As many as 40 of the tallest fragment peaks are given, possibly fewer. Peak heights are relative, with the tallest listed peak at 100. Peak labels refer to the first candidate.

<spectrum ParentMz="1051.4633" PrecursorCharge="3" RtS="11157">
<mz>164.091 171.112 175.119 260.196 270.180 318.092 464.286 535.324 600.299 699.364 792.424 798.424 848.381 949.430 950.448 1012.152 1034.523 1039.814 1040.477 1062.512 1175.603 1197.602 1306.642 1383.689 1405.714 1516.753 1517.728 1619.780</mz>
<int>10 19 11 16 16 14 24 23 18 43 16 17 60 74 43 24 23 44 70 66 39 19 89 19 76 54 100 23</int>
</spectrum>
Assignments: {"260.196": "y2 +IK", "464.286": "y4 +GF", "535.324": "y5 +A", "792.424": "y8 +ADA", "1034.523": "y10 +NQ", "318.092": "b3 +SDD"}
Candidate: SDDSLFDANIATFEEDGGAYNQADAAGFIK
How sure: 60%
Runners-up: none close
Measured neutral mass: 3151.368 Da

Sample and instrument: The sample comes from Pseudomonas aeruginosa PAO1. Recorded for this sample: material: cells; medium: M9 minimal medium; time: 16 h (mid-log phase). The protein sample was treated with trypsin for digestion. Measured on Q Exactive.